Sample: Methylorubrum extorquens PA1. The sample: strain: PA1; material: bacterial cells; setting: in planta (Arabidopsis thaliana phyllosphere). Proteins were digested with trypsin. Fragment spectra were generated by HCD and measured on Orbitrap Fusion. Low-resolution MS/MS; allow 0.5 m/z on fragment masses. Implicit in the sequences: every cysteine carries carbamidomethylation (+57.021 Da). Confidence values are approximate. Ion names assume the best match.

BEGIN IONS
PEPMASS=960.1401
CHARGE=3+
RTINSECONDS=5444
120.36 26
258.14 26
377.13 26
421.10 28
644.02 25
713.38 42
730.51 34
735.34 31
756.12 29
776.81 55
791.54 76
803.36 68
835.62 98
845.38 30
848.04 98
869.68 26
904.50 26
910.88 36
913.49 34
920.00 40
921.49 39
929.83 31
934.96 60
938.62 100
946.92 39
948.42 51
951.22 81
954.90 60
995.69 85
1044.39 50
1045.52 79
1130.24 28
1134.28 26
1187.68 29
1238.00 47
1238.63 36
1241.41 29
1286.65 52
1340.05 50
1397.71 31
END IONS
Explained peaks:
791.54,y7
904.50,y8
1286.65,y12
644.02,y12++
1238.00,y25++
1340.05,y27++
258.14,b3
929.83,b20-H2O++ or y19-H2O++
938.62,y19++ or b20++
1044.39,y21++ or b22++
120.36,imm F
Assignment: AEGFTDAVVLGMGGSSLGPEVISATYGHR, 90%
PTMs: none | Theoretical neutral mass: 2877.3967 Da | Precursor error: +0.6 ppm | Share of listed intensity explained: 27% | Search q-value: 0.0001 | Species: Methylorubrum extorquens